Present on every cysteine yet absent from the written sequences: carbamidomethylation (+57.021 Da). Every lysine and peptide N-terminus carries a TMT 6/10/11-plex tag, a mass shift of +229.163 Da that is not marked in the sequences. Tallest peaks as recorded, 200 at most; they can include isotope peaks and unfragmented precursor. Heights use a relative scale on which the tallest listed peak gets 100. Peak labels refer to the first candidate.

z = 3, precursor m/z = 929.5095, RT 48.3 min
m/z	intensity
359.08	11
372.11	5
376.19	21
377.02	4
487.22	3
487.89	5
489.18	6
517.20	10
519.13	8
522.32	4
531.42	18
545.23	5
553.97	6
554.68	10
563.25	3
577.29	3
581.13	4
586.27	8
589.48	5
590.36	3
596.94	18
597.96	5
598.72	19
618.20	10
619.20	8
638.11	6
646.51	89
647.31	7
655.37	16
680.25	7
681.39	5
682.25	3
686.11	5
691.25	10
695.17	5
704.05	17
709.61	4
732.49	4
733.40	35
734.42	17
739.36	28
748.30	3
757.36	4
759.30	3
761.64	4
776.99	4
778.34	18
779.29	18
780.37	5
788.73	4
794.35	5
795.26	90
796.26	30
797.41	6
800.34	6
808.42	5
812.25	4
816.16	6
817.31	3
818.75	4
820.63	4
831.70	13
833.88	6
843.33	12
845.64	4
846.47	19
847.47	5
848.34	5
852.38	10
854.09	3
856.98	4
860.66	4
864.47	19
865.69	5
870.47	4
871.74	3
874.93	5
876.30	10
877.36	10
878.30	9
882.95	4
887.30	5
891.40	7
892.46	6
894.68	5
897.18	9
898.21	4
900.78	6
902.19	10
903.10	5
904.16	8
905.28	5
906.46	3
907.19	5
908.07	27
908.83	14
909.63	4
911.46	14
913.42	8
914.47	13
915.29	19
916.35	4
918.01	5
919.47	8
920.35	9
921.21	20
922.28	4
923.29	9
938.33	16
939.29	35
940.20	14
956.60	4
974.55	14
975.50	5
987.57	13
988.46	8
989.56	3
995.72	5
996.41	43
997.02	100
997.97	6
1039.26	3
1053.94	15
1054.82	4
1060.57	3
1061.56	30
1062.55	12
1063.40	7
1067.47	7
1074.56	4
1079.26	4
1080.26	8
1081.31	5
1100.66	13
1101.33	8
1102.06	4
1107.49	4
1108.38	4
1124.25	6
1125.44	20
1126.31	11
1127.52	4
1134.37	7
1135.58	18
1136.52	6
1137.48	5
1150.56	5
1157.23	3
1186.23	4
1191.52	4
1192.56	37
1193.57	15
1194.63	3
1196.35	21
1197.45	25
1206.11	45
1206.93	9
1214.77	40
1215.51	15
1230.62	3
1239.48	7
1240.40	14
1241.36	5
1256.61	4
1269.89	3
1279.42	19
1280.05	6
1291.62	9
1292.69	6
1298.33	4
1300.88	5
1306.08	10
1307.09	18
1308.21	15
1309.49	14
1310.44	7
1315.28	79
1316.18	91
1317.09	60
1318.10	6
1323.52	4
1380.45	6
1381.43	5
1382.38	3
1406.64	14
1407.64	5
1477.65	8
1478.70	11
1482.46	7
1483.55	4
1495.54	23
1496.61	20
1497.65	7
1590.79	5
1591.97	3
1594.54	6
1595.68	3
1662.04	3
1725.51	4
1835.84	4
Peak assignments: 359.08: b1, 376.19: y1, 377.02: y1 13C, 489.18: a3, 517.20: b3, 531.42: y5++, 596.94: y6++, 598.72: b9++, 646.51: y7++ or b10-H2O++, 655.37: b10++, 680.25: b4, 691.25: b11++, 733.40: y2, 734.42: y2 13C, 739.36: y9++ or b12-H2O++, 795.26: b5, 796.26: b5 13C, 831.70: y11++, 846.47: y3, 847.47: y3 13C, 852.38: b6, 921.21: b7-H2O, 922.28: b7-H2O 13C, 939.29: b7, 940.20: b7 13C, 974.55: y4, 975.50: y4 13C, 987.57: y14-H2O++, 997.02: y14++, 1053.94: y15++, 1061.56: y5, 1062.55: y5 13C, 1125.44: b8, 1126.31: b8 13C, 1135.58: y16++, 1192.56: y6, 1193.57: y6 13C, 1196.35: b9, 1206.11: b18++, 1214.77: y18++, 1291.62: y7, 1292.69: y7 13C, 1309.49: b10, 1310.44: b10 13C, 1380.45: b11, 1381.43: b11 13C, 1406.64: y8, 1407.64: y8 13C, 1495.54: b12, 1496.61: b12 13C, 1590.79: y10, 1591.97: y10 13C, 1594.54: b13, 1595.68: b13 13C
Putative IDs: {"EGTYDGSWALADVMSQLKK": 0.99}
PTMs: only the fixed ones
Chemical formula: C116[13C]12H203N26[15N]3O37S
Monoisotopic mass: 2785.4929 Da
Precursor error: +4.9 ppm
Intensity explained: 46%
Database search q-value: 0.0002
Organism: Homo sapiens
Stretches of unproven order: G2-T3

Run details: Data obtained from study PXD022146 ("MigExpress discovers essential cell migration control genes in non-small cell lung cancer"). In terms of species, the sample is from Homo sapiens. The protein sample was treated with trypsin for digestion. Note that the data were acquired on Orbitrap Fusion Lumos with CID fragmentation. MS2 resolution: low (0.5 m/z tolerance).